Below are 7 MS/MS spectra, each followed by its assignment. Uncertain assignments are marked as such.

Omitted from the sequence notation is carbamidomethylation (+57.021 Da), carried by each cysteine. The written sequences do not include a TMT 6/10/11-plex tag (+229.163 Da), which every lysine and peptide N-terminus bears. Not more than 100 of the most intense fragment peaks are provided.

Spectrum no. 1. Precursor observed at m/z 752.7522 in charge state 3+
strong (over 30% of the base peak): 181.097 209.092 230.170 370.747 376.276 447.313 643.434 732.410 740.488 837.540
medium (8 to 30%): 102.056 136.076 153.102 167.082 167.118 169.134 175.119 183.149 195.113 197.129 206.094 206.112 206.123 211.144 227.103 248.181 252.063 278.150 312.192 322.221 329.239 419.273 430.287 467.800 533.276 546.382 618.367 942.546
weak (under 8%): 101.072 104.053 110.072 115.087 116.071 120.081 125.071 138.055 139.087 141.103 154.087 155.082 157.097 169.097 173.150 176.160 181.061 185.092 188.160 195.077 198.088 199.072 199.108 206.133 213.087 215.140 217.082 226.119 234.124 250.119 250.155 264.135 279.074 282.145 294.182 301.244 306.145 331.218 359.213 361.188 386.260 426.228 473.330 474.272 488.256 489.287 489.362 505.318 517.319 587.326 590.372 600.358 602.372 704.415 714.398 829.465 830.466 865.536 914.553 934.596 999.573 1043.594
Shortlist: unidentified

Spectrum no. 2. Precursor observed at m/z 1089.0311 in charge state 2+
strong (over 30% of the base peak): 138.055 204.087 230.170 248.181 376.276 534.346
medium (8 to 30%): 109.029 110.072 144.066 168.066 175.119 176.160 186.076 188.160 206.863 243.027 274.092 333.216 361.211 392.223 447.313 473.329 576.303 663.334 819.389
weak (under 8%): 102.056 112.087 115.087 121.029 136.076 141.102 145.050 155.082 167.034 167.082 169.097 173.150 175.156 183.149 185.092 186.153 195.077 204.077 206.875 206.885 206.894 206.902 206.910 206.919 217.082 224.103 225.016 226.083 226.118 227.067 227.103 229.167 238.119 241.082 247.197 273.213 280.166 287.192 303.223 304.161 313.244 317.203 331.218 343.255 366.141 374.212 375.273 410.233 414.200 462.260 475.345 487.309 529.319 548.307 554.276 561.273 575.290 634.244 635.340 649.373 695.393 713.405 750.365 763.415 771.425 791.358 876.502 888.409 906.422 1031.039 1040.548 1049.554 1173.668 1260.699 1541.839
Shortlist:
  MTNSSS(+79.97)SPSLLNDSAK (confidence 70%)
  MTNSSSS(+79.97)PSLLNDSAK (confidence 20%)
  MTNSS(+79.97)SSPSLLNDSAK (confidence 10%)
Too few site-determining ions to place the modification firmly.
Fragment assignments for the first candidate: [(230.170, "cleaved tag"), (376.276, "y1"), (534.346, "y3"), (361.211, "b1"), (576.303, "b3"), (819.389, "b6-H3PO4"), (663.334, "b4"), (447.313, "y2"), (333.216, "a1"), (763.415, "y5"), (1173.668, "y9"), (462.260, "b2"), (876.502, "y6"), (649.373, "y4"), (635.340, "a4"), (906.422, "b7-H3PO4"), (548.307, "a3"), (1260.699, "y10"), (750.365, "b5")]

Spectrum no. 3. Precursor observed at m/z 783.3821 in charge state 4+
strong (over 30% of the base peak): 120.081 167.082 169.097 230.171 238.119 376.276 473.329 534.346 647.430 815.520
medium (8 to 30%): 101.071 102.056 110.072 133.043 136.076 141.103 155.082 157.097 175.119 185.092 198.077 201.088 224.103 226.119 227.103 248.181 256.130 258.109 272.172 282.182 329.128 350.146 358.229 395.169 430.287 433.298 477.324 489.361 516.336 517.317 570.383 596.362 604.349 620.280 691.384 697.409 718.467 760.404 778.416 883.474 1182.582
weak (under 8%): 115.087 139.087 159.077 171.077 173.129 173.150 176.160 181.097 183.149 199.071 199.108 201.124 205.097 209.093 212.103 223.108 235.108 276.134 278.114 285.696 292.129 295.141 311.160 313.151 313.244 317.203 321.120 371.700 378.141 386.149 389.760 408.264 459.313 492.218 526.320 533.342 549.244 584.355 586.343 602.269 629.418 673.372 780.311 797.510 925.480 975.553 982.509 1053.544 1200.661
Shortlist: no peptide assigned

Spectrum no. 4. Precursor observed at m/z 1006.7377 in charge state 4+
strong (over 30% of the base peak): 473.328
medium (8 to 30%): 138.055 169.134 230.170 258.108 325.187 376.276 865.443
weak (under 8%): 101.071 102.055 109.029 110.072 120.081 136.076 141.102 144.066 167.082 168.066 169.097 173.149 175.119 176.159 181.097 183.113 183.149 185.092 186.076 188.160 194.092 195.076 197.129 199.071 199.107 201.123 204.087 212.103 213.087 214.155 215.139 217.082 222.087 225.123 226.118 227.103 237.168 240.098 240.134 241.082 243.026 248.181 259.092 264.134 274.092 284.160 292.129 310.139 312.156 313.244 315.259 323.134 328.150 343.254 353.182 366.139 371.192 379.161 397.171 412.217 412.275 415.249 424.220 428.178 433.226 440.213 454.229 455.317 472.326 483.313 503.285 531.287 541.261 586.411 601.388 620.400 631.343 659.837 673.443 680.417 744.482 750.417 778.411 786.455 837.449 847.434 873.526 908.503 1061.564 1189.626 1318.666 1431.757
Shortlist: unassigned

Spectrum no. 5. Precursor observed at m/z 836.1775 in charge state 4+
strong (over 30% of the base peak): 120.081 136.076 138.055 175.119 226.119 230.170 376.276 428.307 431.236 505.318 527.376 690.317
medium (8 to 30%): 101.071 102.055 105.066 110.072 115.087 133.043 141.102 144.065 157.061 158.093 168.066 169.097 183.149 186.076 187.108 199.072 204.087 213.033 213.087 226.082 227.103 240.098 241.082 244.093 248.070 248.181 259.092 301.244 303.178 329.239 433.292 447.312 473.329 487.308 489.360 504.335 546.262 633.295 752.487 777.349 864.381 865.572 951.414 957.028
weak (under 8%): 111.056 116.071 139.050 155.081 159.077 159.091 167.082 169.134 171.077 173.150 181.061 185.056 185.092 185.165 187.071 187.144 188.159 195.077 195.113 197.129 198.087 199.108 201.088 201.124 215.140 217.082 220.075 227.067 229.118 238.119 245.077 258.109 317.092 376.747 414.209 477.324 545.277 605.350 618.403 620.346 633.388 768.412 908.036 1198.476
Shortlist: no confident match

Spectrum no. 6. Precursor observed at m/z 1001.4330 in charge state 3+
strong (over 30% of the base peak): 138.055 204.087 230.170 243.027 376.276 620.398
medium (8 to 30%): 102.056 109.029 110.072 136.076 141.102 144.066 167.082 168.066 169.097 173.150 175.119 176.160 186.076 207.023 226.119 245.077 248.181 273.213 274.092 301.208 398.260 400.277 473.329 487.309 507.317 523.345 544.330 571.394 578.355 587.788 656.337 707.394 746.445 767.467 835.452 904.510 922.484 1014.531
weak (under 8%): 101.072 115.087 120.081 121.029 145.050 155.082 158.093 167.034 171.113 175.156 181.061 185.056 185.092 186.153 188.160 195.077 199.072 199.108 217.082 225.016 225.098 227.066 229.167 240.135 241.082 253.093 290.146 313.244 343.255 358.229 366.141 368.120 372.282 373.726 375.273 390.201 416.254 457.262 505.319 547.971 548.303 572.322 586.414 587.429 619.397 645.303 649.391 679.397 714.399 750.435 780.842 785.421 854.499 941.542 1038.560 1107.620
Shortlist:
  AVSGYQSHDDS(+79.97)SDNSECSFPFK (confidence 45%)
  AVSGYQSHDDSS(+79.97)DNSECSFPFK (confidence 45%)
  AVSGYQSHDDSSDNS(+79.97)ECSFPFK (confidence 10%)
Too few site-determining ions to place the modification firmly.
Fragment assignments for the first candidate: [(376.276, "y1"), (230.170, "cleaved tag"), (620.398, "y3"), (110.072, "H immonium"), (301.208, "b1"), (835.452, "b6"), (400.277, "b2"), (767.467, "y4"), (707.394, "b5"), (136.076, "Y immonium"), (544.330, "b4"), (523.345, "y2"), (487.309, "b3"), (922.484, "b7"), (587.788, "b9^2"), (273.213, "a1"), (102.056, "E immonium"), (1014.531, "y6"), (854.499, "y5"), (645.303, "b10^2"), (780.842, "b13-H3PO4^2"), (679.397, "a5"), (120.081, "F immonium"), (101.072, "Q immonium"), (372.282, "a2"), (750.435, "y4-NH3"), (368.120, "int. HDD")]

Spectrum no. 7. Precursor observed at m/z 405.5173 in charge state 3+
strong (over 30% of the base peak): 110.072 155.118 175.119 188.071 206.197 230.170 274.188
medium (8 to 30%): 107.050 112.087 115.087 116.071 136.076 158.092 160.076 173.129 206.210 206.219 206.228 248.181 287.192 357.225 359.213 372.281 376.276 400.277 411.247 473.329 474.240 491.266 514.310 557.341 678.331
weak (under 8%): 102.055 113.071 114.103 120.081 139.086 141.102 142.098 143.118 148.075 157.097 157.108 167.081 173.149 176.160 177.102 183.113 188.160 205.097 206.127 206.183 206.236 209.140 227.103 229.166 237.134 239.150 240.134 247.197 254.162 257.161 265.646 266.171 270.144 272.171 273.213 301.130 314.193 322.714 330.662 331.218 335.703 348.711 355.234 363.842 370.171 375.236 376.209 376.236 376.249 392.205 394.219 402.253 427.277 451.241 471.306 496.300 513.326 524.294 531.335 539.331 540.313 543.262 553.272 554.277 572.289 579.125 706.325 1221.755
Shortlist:
  EDS(+79.97)YHVR (confidence 95%)
Calculated monoisotopic mass: 1213.5332 Da | Precursor mass error: -2.5 ppm | Backbone bonds with an ion: 5 of 6 | Residues the ladder does not order: S3-Y4
Fragment assignments: [(175.119, "y1"), (110.072, "H immonium"), (274.188, "y2"), (230.170, "cleaved tag"), (411.247, "y3"), (112.087, "R-NH3 immonium"), (474.240, "b2"), (136.076, "Y immonium"), (158.092, "y1-NH3"), (359.213, "b1"), (706.325, "b4-H3PO4"), (331.218, "a1"), (543.262, "b3-H3PO4"), (257.161, "y2-NH3"), (157.108, "y1-H2O"), (102.055, "E immonium"), (206.127, "y3^2"), (394.219, "y3-NH3")]

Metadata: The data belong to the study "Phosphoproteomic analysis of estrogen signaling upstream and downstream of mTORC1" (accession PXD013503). Material from Homo sapiens was analysed. MS/MS acquired on Q Exactive.